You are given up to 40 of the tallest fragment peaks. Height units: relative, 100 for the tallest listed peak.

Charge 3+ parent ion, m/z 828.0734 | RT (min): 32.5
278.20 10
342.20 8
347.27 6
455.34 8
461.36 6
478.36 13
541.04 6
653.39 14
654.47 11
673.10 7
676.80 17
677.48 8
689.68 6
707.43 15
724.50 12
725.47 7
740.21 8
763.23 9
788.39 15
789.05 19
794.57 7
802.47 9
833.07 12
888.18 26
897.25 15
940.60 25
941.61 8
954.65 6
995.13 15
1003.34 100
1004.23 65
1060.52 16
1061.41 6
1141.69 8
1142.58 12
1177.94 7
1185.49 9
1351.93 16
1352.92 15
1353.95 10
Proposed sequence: ISYNPDEPSKPSNIESATKNYK
Probability: 99%
Modified residues: none | Molecular formula: C108H168N28O39 | Theoretical neutral mass: 2481.2023 Da | Precursor error: -1.6 ppm | Matched intensity: 61% | Cleavages seen: 10 of 21 | Observed mass: 2481.198 Da
What each peak is: [(347.27, "b3-NH3"), (461.36, "b4-NH3"), (478.36, "b4"), (653.39, "y5"), (676.80, "y12++"), (707.43, "y6-NH3 or y19+++"), (724.50, "y6"), (725.47, "y6 M+1"), (763.23, "b14-H2O++"), (794.57, "y7-NH3"), (802.47, "b7-NH3"), (888.18, "y16-H2O++"), (897.25, "y16++"), (940.60, "y8"), (941.61, "y8 M+1"), (954.65, "y17++"), (1003.34, "y18++"), (1060.52, "y19++"), (1141.69, "y20++"), (1185.49, "y21++"), (1351.93, "y12"), (1352.92, "y12 M+1")]

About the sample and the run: Organism of origin: Ovis aries. Conditions of this sample: strain: Ile-de-France; material: granulosa cells from preovulatory follicles; fraction: gel band 1. Proteins were proteolysed with trypsin. MS/MS acquired on LTQ Orbitrap Velos. Expect fragment mass errors of up to 0.5 m/z.